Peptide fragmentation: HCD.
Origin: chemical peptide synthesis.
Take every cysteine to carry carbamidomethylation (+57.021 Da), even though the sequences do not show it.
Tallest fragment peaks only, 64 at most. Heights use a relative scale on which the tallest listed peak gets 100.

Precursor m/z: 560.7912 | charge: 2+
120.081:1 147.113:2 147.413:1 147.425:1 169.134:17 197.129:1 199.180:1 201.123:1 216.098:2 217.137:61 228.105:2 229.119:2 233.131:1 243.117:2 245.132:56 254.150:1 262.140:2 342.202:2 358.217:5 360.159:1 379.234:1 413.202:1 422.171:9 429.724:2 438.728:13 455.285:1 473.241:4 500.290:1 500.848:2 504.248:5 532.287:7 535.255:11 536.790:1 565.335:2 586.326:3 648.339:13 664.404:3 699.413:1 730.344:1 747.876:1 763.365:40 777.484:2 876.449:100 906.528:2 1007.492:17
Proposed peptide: LMIDLLCDK - confident
Monoisotopic mass: 1119.5668 Da | Error: +0.9 ppm | Bond coverage: 8 of 8
Labelled peaks:
| m/z | ion |
|---|---|
| 876.449 | y7 |
| 217.137 | a2 |
| 245.132 | b2 |
| 763.365 | y6 |
| 1007.492 | y8 |
| 438.728 | y7²⁺ |
| 648.339 | y5 |
| 535.255 | y4 |
| 422.171 | y3 |
| 504.248 | y8²⁺ |
| 358.217 | b3 |
| 473.241 | b4 |
| 586.326 | b5 |
| 229.119 | ID internal |
| 262.140 | y2 |
| 147.113 | y1 |
| 342.202 | IDL internal |
| 429.724 | y7-H2O²⁺ |
| 699.413 | b6 |
| 360.159 | MID internal |
| 455.285 | IDLL internal |
| 201.123 | ID-CO internal |